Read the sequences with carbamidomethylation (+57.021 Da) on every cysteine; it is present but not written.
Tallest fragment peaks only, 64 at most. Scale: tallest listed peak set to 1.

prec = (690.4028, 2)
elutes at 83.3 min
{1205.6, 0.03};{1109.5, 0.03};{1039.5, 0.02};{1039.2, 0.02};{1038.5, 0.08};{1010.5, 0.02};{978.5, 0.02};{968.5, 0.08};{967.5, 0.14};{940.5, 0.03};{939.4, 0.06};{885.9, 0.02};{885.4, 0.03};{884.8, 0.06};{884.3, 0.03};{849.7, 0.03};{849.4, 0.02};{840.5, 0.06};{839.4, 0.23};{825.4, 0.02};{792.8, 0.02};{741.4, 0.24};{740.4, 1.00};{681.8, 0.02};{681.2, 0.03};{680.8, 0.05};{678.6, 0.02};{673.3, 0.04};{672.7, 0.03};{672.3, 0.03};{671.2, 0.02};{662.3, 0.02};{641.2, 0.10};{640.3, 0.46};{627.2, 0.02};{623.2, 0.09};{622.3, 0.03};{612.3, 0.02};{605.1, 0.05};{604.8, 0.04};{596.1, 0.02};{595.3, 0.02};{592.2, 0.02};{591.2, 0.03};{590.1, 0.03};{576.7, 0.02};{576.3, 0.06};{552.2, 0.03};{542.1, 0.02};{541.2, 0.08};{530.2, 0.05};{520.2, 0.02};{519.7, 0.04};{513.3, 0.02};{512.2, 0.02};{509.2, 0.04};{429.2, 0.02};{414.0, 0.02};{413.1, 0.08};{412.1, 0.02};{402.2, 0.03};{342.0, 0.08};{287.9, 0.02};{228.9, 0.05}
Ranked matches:
  DLLAQVPLQNLR, 50%
  DLLAQVPLQNIR, 50%
Observed mass: 1378.791 Da
Interpreted peaks for the first candidate: 228.9 b2, 342.0 b3, 402.2 y3, 413.1 b4, 414.0 b4 13C, 512.2 y4-18, 519.7 y9^2, 530.2 y4, 541.2 b5, 542.1 b5 13C, 576.3 y10^2, 622.3 b6-18, 623.2 b6-17, 640.3 b6, 641.2 b6 13C, 740.4 y6, 741.4 y6 13C, 839.4 y7, 840.5 y7 13C, 967.5 y8, 968.5 y8 13C, 978.5 b9, 1038.5 y9, 1205.6 b11

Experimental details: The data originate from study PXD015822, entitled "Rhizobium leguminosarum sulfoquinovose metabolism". Species sampled: Rhizobium cf. leguminosarum. The sample: material: whole cell lysate; treatment: sulfoquinovose. The protease here was trypsin. Data were collected with CID fragmentation on LTQ Orbitrap Elite. Fragments were measured at unit resolution, so match them within 0.5 m/z.